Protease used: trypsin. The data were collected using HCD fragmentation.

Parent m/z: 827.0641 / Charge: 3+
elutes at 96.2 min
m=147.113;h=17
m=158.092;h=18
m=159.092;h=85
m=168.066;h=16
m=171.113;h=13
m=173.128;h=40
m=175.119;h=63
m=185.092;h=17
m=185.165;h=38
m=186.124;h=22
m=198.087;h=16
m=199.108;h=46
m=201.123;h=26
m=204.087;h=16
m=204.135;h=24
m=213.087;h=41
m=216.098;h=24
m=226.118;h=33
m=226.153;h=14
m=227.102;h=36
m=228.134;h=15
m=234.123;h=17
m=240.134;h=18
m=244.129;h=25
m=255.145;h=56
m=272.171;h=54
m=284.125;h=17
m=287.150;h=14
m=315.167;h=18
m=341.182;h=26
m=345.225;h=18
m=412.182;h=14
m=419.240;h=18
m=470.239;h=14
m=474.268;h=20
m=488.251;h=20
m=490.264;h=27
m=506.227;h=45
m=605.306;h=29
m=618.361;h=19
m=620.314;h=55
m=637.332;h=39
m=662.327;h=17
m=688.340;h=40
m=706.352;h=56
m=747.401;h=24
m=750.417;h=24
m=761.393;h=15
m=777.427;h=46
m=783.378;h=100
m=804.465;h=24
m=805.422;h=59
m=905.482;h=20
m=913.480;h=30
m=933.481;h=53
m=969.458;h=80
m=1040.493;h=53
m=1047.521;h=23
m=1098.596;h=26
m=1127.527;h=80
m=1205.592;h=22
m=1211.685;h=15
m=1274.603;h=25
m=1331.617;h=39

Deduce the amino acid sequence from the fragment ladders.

The neutral mass of the precursor (m/z 827.0641, 3+) is 2478.170 Da.

y-ion series, C-terminus onward, starting at 19.018 (water plus a proton):
y1 175.119: +156.101 = R
y2 272.171: +97.052 = P
y3 419.240: +147.069 = F
y5 620.314: +201.074 = a mass that would fit N + S
y6 783.378: +163.064 = Y
y7 969.458: +186.080 = W
y8 1040.493: +71.035 = A
y9 1127.527: +87.034 = S
y10 1274.603: +147.076 = F
y11 1331.617: +57.014 = G
Delta mass, final y ion to intact peptide (MH+): 1147.56 = residues not identified by this step

Stepping through the b ions from the N-terminus, beginning from a proton (1.007):
b ion 605.306: +604.299 = residues not identified by this step
b ion 706.352: +101.046 = T
b ion 805.422: +99.070 = V
b ion 933.481: +128.059 = Q
b ion 1047.521: +114.040 = N
b ion 1205.592: +158.071 = a mass that would fit A + S, or G + T

Across the two ladders, b 1047.521 to the complement of y 1331.617: 101.05 = T

Combined: <gap 604.299>TVQNTGFSAWY<gap 201.074>FPR. These steps give only the mass of each gap.

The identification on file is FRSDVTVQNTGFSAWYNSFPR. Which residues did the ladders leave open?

FRSDV weighs 604.297, for the gap of 604.299.
NS weighs 201.075, for the gap of 201.074.
Peptide mass: 2478.172 Da (calculated).

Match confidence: 0.99
Fragment ions: 158.092 y1-17, 159.092 immonium W, 173.128 internal VT-28, 175.119 y1, 198.087 internal NT-18, 201.123 internal VT, 216.098 internal NT, 228.134 internal VQ, 255.145 y2-17, 272.171 y2, 287.150 b2-17, 419.240 y3, 605.306 b5, 620.314 y5, 688.340 b6-18, 706.352 b6, 777.427 a7, 783.378 y6, 805.422 b7, 905.482 a8, 933.481 b8, 969.458 y7, 1040.493 y8, 1047.521 b9, 1127.527 y9, 1205.592 b11, 1274.603 y10, 1331.617 y11